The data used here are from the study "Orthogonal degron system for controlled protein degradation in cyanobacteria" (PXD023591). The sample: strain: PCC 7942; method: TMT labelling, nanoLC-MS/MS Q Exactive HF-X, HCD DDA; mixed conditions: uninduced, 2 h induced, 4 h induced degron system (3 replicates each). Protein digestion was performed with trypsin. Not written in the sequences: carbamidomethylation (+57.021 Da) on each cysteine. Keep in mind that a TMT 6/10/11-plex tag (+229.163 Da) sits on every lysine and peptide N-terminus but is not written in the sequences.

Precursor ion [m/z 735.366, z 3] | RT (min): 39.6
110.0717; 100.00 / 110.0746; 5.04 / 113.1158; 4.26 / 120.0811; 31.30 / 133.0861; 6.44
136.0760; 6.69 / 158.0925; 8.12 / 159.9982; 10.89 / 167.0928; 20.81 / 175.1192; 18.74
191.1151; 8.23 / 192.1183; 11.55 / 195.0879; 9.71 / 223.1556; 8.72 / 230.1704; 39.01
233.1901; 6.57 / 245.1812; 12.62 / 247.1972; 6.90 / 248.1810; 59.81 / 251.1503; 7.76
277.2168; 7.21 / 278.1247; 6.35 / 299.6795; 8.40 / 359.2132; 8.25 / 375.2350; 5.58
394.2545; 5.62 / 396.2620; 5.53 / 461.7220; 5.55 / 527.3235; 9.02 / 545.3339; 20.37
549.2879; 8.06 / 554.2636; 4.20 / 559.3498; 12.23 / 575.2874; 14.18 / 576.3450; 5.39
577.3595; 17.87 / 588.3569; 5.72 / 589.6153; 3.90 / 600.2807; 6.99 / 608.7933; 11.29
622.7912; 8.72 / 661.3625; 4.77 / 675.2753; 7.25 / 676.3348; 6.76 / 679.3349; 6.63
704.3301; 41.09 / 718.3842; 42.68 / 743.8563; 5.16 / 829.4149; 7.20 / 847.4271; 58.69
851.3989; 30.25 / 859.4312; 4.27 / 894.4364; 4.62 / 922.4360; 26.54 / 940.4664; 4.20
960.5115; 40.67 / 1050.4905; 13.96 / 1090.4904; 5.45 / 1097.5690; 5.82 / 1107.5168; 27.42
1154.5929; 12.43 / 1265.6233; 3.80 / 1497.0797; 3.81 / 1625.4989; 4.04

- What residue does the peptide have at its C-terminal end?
  It is arginine (R).

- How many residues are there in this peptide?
  A total of 18 residues.

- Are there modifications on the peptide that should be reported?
  No modifications to list.

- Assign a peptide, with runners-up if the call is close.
  ESEEFAQGHLEGATNLSR
Confidence: 0.99

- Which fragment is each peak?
  imm. H (110.0717), imm. F (120.0811), y(1)-NH3 (158.0925), int(GH-CO) (167.0928), y(1) (175.1192), int(GH) (195.0879), int(HL-CO) (223.1556), tag ion (230.1704), int(HL) (251.1503), b(1) (359.2132), y(3) (375.2350), y(10)^2 (549.2879), b(3) (575.2874), b(9)^2 (622.7912), y(6) (661.3625), a(4) (676.3348), b(10)^2 (679.3349), b(4) (704.3301), y(7) (718.3842), b(11)^2 (743.8563), y(8)-H2O (829.4149), y(8) (847.4271), b(5) (851.3989), a(6) (894.4364), b(6) (922.4360), y(9) (960.5115), b(7) (1050.4905), b(8)-NH3 (1090.4904), y(10) (1097.5690), b(8) (1107.5168), y(11) (1154.5929), y(12)-NH3 (1265.6233)

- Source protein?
  ANL35 (Synpcc7942_B2654, Q8KUU6), residues 42 to 59.

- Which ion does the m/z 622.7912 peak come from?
  The annotation at m/z 622.7912 is b(9)^2, which stands for the first 9 residues (ESEEFAQGH), charge 2+.